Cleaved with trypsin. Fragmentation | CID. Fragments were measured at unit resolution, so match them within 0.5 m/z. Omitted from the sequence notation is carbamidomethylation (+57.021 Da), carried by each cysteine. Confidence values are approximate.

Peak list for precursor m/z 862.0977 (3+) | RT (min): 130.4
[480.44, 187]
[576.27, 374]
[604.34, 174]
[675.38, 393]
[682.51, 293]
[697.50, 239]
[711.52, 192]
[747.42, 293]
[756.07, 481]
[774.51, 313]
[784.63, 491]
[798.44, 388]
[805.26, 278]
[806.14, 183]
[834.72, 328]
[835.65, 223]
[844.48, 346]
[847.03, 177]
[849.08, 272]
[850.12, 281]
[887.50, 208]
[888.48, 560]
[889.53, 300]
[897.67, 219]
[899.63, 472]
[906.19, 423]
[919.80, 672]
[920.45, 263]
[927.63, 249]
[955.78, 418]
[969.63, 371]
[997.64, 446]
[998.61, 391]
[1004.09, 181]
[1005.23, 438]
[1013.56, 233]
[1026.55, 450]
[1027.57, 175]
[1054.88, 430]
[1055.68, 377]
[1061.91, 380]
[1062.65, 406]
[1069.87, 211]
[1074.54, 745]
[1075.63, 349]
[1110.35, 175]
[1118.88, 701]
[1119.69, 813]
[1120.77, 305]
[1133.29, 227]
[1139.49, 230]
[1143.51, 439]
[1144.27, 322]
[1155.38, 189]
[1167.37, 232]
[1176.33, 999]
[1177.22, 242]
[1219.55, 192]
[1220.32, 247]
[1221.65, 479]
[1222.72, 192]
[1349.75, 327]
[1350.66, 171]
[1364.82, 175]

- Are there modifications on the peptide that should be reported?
  No modification to report.

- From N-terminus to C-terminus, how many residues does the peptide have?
  20 residues long.

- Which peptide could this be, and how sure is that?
  * YQNKRPDYINAFWNVVNWEK - almost certain

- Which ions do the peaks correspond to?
  1074.54 -> y(8), 888.48 -> y(7), 756.07 -> b(12)^2+, 1221.65 -> y(9), 899.63 -> y(14)^2+, 1005.23 -> b(16)^2+, 906.19 -> b(14)^2+, 955.78 -> b(15)^2+, 675.38 -> y(5), 1061.91 -> b(17)^2+, 576.27 -> y(4), 1075.63 -> y(8) M+1, 774.51 -> y(6), 889.53 -> y(7) M+1, 682.51 -> b(11)^2+, 849.08 -> b(13)^2+, 1219.55 -> b(19)^2+, 1222.72 -> y(9) M+1, 1155.38 -> b(18)^2+, 604.34 -> b(14)^3+

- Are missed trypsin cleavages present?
  Uncut after K4; total 1.

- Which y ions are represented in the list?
  y4, y5, y6, y7, y8, y9 and y14.

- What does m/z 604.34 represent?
  m/z 604.34 = b(14)^3+; the first 14 residues (YQNKRPDYINAFWN), charge 3+.

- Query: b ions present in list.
  b11, b12, b13, b14, b15, b16, b17, b18 and b19.